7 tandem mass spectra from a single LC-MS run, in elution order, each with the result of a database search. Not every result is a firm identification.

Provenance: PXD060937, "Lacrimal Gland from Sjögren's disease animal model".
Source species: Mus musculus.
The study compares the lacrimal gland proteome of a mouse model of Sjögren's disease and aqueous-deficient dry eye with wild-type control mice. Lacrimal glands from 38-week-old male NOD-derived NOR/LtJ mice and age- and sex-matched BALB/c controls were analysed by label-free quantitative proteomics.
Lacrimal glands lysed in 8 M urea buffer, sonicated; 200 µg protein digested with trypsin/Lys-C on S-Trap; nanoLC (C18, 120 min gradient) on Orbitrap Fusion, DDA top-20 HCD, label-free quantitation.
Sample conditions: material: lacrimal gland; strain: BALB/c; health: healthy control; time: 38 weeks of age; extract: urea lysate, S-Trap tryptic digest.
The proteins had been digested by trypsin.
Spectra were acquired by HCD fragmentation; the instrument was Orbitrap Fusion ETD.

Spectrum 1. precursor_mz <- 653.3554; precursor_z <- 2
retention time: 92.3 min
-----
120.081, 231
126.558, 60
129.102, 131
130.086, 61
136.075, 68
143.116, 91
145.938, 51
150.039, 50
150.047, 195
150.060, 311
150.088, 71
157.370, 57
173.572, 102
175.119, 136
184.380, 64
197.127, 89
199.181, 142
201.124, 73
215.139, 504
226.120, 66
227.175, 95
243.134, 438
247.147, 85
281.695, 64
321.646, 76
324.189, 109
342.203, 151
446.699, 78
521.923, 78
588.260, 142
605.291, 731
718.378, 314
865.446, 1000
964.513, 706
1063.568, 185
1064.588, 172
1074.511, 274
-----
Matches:
1) ELVVFLPALC[+45.9877]R (99%)
Theoretical neutral mass: 1304.6985 Da
Bond coverage: 6 of 10
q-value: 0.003
Neutral mass: 1304.696 Da
Peak assignments:
m/z 120.081: imm F
m/z 175.119: y1
m/z 215.139: a2
m/z 243.134: b2
m/z 247.147: internal-VF
m/z 324.189: b3-H2O
m/z 342.203: b3
m/z 588.260: y5-NH3
m/z 605.291: y5
m/z 718.378: y6
m/z 865.446: y7
m/z 964.513: y8

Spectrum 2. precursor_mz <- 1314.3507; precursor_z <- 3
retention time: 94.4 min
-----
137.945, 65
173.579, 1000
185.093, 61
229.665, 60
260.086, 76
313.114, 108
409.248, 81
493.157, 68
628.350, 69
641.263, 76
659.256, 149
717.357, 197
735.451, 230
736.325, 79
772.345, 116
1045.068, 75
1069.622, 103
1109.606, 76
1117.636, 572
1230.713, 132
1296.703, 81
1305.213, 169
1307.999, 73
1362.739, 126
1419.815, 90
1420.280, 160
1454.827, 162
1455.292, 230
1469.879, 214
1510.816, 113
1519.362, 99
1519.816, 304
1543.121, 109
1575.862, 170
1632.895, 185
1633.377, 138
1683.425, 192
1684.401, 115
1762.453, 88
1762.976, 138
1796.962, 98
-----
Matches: no reliable match
Neutral mass: 3940.030 Da

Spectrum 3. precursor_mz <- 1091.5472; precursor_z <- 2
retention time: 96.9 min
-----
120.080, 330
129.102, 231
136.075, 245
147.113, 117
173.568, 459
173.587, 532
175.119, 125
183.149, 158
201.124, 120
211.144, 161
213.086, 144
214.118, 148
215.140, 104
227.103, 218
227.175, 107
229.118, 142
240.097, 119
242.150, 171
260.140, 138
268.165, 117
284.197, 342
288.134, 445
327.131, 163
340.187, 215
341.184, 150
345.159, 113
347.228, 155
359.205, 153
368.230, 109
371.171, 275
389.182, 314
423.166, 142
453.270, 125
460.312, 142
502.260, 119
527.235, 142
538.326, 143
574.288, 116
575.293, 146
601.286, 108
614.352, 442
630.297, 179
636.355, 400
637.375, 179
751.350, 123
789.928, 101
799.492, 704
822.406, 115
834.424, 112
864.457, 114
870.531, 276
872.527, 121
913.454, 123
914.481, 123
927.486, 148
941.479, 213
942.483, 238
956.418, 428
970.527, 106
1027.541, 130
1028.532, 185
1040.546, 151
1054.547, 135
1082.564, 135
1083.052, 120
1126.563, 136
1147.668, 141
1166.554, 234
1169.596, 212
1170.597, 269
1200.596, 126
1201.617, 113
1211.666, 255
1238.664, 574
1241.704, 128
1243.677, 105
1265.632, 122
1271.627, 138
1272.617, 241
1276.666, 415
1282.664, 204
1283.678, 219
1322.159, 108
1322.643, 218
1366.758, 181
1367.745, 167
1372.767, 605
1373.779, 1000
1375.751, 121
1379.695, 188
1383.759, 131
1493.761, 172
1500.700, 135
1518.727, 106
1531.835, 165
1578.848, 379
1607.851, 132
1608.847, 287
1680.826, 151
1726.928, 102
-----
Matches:
1) TWTLC[+45.9877]GTPEYLAPEIILSK as its M+1 isotope (99%)
Theoretical neutral mass: 2180.0898 Da
Bond coverage: 9 of 18
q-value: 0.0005
Neutral mass: 2181.080 Da (M+1 peak)
Peak assignments:
m/z 129.102: y1-H2O
m/z 136.075: imm Y
m/z 147.113: y1
m/z 260.140: a2
m/z 288.134: b2
m/z 347.228: y3
m/z 371.171: b3-H2O
m/z 389.182: b3
m/z 460.312: y4
m/z 502.260: b4
m/z 799.492: y7
m/z 870.531: y8
m/z 1372.767: y12
m/z 1373.779: y12 13C

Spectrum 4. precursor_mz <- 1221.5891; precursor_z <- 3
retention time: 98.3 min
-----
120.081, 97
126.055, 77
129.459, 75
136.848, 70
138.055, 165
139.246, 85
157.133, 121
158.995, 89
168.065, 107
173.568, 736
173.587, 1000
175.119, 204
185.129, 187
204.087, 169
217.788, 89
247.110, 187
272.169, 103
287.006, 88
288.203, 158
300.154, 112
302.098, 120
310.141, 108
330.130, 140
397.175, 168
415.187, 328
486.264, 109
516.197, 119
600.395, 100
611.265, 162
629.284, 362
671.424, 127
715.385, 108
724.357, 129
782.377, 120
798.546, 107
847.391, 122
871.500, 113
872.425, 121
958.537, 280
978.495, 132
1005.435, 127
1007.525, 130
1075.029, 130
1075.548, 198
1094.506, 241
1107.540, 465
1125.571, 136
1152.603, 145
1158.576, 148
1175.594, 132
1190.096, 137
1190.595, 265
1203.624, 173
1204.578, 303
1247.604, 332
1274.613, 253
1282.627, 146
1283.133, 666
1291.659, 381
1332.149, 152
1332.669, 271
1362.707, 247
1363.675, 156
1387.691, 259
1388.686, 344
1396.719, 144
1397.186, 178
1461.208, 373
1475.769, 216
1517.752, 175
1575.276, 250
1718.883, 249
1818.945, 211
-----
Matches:
1) LADDVDLEQVAN[+0.9840]ETHGHVGADLAALC[+45.9877]SEAALQAIR (85%)
2) something unlisted (15%)
Theoretical neutral mass: 3661.7352 Da
Bond coverage: 23 of 34
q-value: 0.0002
Neutral mass: 3661.745 Da
Peak assignments:
m/z 157.133: a2
m/z 175.119: y1
m/z 185.129: b2
m/z 288.203: y2
m/z 300.154: b3
m/z 302.098: internal-ADD
m/z 330.130: internal-DDV
m/z 397.175: b4-H2O
m/z 415.187: b4
m/z 600.395: y5
m/z 611.265: b6-H2O
m/z 629.284: b6
m/z 671.424: y6
m/z 724.357: b7-H2O
m/z 871.500: y8
m/z 958.537: y9
m/z 1075.029: y21 2+
m/z 1094.506: b21 2+
m/z 1107.540: y10
m/z 1125.571: y22 2+
m/z 1190.096: y23 2+
m/z 1190.595: y23 2+ 13C
m/z 1247.604: y24 2+
m/z 1274.613: y12-NH3
m/z 1283.133: y25 2+
m/z 1291.659: y12
m/z 1332.669: y26 2+
m/z 1362.707: y13
m/z 1387.691: y27-H2O 2+
m/z 1461.208: y28 2+
m/z 1475.769: y14
m/z 1517.752: y29 2+
m/z 1575.276: y30 2+
m/z 1718.883: y17

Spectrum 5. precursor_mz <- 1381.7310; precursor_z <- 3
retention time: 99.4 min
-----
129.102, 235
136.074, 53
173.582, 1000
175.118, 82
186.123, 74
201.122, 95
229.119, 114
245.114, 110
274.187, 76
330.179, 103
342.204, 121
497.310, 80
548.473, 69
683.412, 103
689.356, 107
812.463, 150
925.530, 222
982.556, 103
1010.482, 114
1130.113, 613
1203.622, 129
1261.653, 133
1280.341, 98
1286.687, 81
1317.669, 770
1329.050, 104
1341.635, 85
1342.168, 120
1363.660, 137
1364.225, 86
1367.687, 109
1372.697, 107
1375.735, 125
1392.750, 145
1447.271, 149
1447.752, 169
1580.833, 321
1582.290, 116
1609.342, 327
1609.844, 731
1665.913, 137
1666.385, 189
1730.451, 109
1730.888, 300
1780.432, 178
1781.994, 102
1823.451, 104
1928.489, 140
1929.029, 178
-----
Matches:
1) TGKPLSVELGPGIMGAIFDGIQRPLSDISSQTQSIYIPR as its M+1 isotope (65%)
2) TGKPLSVELGPGIMGAIFDGIQ[+0.9840]RPLSDISSQTQSIYIPR (5%)
3) something unlisted (30%)
Neutral mass: 4142.171 Da (M+1 peak)
Peak assignments, taking the likeliest candidate:
m/z 136.074: imm Y
m/z 175.118: y1
m/z 342.204: b7 2+
m/z 497.310: b5
m/z 683.412: b7
m/z 812.463: b8
m/z 925.530: b9
m/z 982.556: b10
m/z 1130.113: y20 2+
m/z 1261.653: y11-H2O
m/z 1375.735: b27 2+
m/z 1392.750: y12
m/z 1447.271: y26 2+
m/z 1580.833: y29 2+
m/z 1609.342: y30 2+
m/z 1609.844: y30 2+ 13C
m/z 1823.451: y34 2+
m/z 1928.489: y36 2+

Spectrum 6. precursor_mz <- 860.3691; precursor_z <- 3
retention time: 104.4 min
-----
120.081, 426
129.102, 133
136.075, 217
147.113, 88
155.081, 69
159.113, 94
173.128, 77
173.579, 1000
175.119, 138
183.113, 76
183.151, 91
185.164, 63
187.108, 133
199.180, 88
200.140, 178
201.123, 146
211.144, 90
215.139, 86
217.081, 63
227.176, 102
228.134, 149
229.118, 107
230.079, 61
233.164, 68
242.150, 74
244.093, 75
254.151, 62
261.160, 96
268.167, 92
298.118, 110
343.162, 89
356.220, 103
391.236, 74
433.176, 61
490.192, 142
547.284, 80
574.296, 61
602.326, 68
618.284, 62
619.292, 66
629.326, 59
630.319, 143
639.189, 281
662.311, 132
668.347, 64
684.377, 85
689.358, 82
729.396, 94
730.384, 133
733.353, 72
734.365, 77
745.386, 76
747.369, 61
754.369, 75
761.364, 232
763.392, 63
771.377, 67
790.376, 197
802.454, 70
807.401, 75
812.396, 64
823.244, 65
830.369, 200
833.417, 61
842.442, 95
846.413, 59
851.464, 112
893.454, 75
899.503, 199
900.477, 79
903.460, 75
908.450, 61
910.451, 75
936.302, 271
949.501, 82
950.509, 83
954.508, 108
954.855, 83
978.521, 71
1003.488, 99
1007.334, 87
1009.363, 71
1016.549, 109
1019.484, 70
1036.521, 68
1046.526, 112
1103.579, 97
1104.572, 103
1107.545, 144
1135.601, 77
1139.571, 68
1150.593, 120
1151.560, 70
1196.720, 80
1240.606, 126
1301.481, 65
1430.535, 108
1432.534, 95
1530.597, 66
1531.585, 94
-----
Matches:
1) VSDTGSAGLM[+15.9949]LVEFFAP[+15.9949]WC[+45.9877]GHC[+45.9877]K (25%)
2) VSDTGSAGLM[+15.9949]LVEFFAPW[+15.9949]C[+45.9877]GHC[+45.9877]K (10%)
3) something unlisted (65%)
Neutral mass: 2578.085 Da
Peak assignments, taking the likeliest candidate:
m/z 120.081: imm F
m/z 129.102: y1-H2O
m/z 147.113: y1
m/z 159.113: a2
m/z 187.108: b2
m/z 433.176: y3
m/z 490.192: y4
m/z 618.284: b7
m/z 639.189: y5
m/z 1009.363: y8
m/z 1432.534: y11
m/z 1531.585: y12

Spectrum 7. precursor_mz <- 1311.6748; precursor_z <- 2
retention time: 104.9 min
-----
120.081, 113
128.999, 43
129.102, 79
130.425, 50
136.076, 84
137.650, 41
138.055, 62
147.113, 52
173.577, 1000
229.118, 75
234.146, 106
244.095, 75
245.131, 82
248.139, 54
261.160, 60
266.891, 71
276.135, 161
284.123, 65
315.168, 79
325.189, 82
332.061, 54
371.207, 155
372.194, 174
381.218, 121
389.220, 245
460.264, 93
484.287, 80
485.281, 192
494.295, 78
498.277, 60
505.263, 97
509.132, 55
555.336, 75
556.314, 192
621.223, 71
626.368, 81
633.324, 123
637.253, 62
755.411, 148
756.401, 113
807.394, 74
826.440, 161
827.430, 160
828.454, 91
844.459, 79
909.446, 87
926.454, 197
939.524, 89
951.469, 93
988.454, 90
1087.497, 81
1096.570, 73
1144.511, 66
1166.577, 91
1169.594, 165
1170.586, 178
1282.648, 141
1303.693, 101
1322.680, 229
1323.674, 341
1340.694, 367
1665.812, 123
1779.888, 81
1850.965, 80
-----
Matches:
1) QFLLAAEAID[-18.0106]DIPFGITSNSGVFSK (45%)
2) QFLLAAEAIDD[-18.0106]IPFGITSNSGVFSK (45%)
Neutral mass: 2621.335 Da
Peak assignments, taking the likeliest candidate:
m/z 120.081: imm F
m/z 129.102: y1-H2O
m/z 147.113: y1
m/z 229.118: internal-DI
m/z 234.146: y2
m/z 245.131: internal-PF
m/z 248.139: a2
m/z 261.160: internal-FL
m/z 276.135: b2
m/z 371.207: b3-H2O
m/z 372.194: b3-NH3
m/z 381.218: y3
m/z 389.220: b3
m/z 484.287: b4-H2O
m/z 485.281: b4-NH3
m/z 555.336: b5-H2O
m/z 556.314: b5-NH3
m/z 626.368: b6-H2O
m/z 755.411: b7-H2O
m/z 756.401: b7-NH3
m/z 807.394: y8-H2O
m/z 826.440: b8-H2O
m/z 827.430: b8-NH3
m/z 844.459: b8
m/z 909.446: y9-NH3
m/z 926.454: y9
m/z 939.524: b9-H2O
m/z 1096.570: y11
m/z 1169.594: b11
m/z 1322.680: y13-H2O
m/z 1323.674: y13-NH3
m/z 1340.694: y13
m/z 1665.812: y16